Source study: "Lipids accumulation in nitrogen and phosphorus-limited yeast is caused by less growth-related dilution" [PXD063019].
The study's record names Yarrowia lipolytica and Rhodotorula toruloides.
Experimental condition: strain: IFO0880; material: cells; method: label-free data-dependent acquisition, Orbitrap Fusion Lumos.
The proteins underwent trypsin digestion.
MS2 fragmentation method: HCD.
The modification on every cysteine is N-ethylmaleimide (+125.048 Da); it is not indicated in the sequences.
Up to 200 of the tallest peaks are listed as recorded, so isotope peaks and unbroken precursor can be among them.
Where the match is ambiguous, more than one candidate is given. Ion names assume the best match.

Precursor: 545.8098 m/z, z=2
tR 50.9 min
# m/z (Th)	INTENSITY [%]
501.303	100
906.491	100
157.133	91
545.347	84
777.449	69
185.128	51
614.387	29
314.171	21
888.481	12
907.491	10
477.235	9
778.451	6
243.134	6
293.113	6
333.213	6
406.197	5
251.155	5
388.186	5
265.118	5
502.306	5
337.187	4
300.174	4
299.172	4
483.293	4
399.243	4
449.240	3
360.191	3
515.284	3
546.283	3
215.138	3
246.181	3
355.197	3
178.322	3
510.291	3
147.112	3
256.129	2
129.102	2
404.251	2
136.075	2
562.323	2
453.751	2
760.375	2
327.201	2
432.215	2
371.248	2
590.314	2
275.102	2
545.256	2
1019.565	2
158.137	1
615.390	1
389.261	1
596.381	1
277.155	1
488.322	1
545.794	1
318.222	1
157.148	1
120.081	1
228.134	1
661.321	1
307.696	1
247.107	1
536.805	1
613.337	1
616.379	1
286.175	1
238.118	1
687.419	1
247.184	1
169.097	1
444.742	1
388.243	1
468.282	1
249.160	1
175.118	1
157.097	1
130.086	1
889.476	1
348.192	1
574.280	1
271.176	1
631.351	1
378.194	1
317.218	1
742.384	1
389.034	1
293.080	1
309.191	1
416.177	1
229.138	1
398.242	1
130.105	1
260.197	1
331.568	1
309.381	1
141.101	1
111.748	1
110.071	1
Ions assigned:
* 147.112 = y(1) +K
* 246.181 = y(2) +V
* 333.213 = y(3) +S
* 404.251 = y(4) +A
* 501.303 = y(5) +P
* 251.155 = y(5)++
* 614.387 = y(6) +I
* 307.696 = y(6)++
* 777.449 = y(7) +Y
* 906.491 = y(8) +E
* 453.751 = y(8)++
* 510.291 = y(9)++ +L
* 185.128 = b(2) +AL
* 314.171 = b(3) +E
* 477.235 = b(4) +Y
* 590.314 = b(5) +I
* 129.102 = y(1)-H2O
* 130.086 = y(1)-NH3
* 483.293 = y(5)-H2O
* 596.381 = y(6)-H2O
* 888.481 = y(8)-H2O
* 444.742 = y(8)-H2O++
* 157.133 = a(2)
* 286.175 = a(3)
* 449.240 = a(4)
* 562.323 = a(5)
* 536.805 = prec-H2O++
* 141.101 = PA-CO internal
* 169.097 = PA internal
* 215.138 = LE-CO internal
* 238.118 = PAS-H2O internal
* 243.134 = LE internal
* 249.160 = YI-CO internal
* 256.129 = PAS internal
* 265.118 = EY-CO internal
* 275.102 = EY-H2O internal
* 277.155 = YI internal
* 293.113 = EY internal
* 355.197 = PASV internal
* 388.186 = LEY-H2O internal
* 406.197 = LEY internal
* 136.075 = immonium Y
* 130.105 = y(1)-H2O iso1
* 158.137 = a(2) iso1
* 247.184 = y(2) iso1
* 502.306 = y(5) iso1
* 615.390 = y(6) iso1
* 778.451 = y(7) iso1
* 889.476 = y(8)-H2O iso1
* 907.491 = y(8) iso1
Top hit: ALEYIPASVK
Certainty: 0.99
Formula: C51H83N11O15; Matched intensity: 79%; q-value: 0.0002; Observed mass: 1089.605 Da; Stretches of unproven order: none